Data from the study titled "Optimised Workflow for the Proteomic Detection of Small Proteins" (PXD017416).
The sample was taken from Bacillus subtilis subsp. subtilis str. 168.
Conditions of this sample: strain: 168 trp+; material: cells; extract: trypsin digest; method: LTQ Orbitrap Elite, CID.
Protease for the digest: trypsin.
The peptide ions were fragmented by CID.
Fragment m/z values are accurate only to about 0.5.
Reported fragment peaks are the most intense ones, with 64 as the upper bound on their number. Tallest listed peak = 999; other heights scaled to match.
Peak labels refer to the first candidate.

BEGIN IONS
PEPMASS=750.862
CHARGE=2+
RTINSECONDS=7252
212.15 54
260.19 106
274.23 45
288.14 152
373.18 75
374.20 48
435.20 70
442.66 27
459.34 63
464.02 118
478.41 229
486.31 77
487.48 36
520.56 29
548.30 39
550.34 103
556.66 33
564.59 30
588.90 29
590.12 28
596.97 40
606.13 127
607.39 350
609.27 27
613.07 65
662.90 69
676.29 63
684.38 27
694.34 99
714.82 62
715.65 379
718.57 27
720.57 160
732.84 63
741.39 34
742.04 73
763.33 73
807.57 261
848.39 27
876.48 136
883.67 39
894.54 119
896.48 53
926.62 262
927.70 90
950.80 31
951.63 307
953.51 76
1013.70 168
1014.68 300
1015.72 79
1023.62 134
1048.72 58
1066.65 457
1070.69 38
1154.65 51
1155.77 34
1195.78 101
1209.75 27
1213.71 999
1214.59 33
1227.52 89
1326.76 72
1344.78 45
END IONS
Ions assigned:
274.23: y(2)
478.41: y(4)
720.57: y(6)
807.57: y(7)
951.63: y(9)
1066.65: y(10)
1213.71: y(11)
1344.78: y(12)
288.14: b(2)
435.20: b(3)
550.34: b(4)
694.34: b(6)
1023.62: b(9)
1227.52: b(11)
1048.72: y(10)-H2O
1195.78: y(11)-H2O
876.48: b(8)-H2O
1209.75: b(11)-H2O
260.19: a(2)
607.39: b(5) or y(5)
894.54: y(8) or b(8)
742.04: p-H2O²⁺
1214.59: y(11) iso1
Peptide call: (cam)-VMFDGSSIEGFVR
Reliability: 85%
Modified residues: carbamidomethylation on the N-terminus
Formula: C66H101N17O21S
Calculated mass: 1499.7079 Da
Share of listed intensity explained: 58%
Backbone bonds with an ion: 8 of 12
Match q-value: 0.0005
Stretches of unproven order: G5-S6, I8-E9, G10-F11, V12-R13